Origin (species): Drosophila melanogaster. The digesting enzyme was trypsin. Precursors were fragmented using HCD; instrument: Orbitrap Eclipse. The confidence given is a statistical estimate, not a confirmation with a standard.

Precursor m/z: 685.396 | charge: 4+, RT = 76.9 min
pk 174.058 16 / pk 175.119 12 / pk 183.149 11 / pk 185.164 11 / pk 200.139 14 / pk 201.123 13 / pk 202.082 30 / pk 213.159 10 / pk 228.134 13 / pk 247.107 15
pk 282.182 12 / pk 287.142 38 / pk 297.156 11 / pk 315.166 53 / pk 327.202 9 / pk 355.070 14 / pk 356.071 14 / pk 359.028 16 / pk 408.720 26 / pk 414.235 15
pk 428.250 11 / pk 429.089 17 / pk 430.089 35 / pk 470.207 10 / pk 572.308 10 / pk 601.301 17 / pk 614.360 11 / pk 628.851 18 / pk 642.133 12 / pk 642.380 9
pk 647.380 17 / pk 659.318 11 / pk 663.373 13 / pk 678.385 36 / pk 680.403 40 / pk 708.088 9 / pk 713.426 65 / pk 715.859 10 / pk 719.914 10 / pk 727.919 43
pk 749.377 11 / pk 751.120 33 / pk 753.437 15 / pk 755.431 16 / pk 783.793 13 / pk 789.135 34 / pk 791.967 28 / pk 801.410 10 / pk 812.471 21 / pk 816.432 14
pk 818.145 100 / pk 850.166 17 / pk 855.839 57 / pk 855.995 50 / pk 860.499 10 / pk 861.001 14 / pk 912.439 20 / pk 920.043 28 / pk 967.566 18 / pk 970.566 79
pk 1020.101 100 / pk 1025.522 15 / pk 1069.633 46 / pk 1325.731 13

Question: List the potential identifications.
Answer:
* [+42.0106]-MLSNLVVTKQKVVLVIDELNRER: near certain, 99%

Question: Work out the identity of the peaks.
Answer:
y1: 175.12
y6: 816.43
y6^2+: 408.72
y9^2+: 572.31
y10^2+: 628.85
y11^2+: 678.39
y12^2+: 727.92
y13^2+: 791.97
y14^2+: 856.00
y15^2+: 920.04
y16^2+: 970.57
y16^3+: 647.38
y17^2+: 1020.10
y17^3+: 680.40
y18^2+: 1069.63
y18^3+: 713.43
y19^3+: 751.12
y20^3+: 789.14
y21^3+: 818.15
y22^3+: 855.84
y22^4+: 642.13
b1: 174.06
b2: 287.14
b5: 601.30
b21^3+: 812.47
b4-H2O: 470.21
LV-CO internal: 185.16
NL-CO internal: 200.14
LS internal: 201.12
SN internal: 202.08
LV internal: 213.16
NL internal: 228.13
LSN-H2O internal: 297.16
LSN internal: 315.17
NLV internal: 327.20
SNLV internal: 414.24
LSNL internal: 428.25
y22^4+ isotope: 642.38